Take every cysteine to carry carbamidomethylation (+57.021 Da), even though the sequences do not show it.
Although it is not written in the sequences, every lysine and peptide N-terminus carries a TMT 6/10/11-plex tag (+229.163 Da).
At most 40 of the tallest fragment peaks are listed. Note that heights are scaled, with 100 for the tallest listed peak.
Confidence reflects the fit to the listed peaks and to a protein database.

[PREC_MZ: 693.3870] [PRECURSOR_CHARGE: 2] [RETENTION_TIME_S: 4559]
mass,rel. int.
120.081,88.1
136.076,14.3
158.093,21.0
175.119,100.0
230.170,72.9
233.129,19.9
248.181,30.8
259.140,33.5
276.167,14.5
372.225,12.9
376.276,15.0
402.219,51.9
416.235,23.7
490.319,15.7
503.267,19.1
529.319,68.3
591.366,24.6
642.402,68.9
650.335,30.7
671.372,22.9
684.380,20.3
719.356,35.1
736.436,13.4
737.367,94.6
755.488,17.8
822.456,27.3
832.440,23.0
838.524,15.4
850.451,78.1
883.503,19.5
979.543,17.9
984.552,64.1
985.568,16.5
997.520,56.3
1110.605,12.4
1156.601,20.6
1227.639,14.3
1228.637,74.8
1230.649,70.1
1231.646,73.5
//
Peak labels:
175.119	y1
276.167	y2
736.436	y6
883.503	y7
984.552	y8
402.219	b2
503.267	b3
650.335	b4
737.367	b5
850.451	b6
997.520	b7
1110.605	b8
158.093	y1-NH3
259.140	y2-NH3
372.225	y3-NH3
719.356	b5-H2O
832.440	b6-H2O
822.456	a6
684.380	p-H2O(2+)
120.081	imm. F
230.170	intact tag
Proposed sequence: GDTFSIFLTR [99%]
Mods: only the fixed ones
Calculated mass: 1384.7554 Da
Share of listed intensity explained: 59%
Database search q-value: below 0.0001
Protein's organism: Synechococcus elongatus
Observed mass: 1384.759 Da
Order taken from the database: G1-D2

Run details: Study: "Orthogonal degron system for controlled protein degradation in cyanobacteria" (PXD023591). Sample source (organism): Synechococcus elongatus PCC 7942 = FACHB-805. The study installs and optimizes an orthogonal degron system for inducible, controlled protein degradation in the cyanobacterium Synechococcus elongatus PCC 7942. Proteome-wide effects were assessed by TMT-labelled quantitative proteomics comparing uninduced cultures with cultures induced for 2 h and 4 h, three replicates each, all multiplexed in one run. Acetone precipitation, TFE-assisted reduction/alkylation, trypsin/LysC digestion, C18 StageTip cleanup, TMT labelling and pooling; nanoLC C18 125-min gradient on Q Exactive HF-X, top-15 HCD DDA. Experimental condition: strain: PCC 7942; method: TMT labelling, nanoLC-MS/MS Q Exactive HF-X, HCD DDA; mixed conditions: uninduced, 2 h induced, 4 h induced degron system (3 replicates each). The peptides result from digestion with trypsin.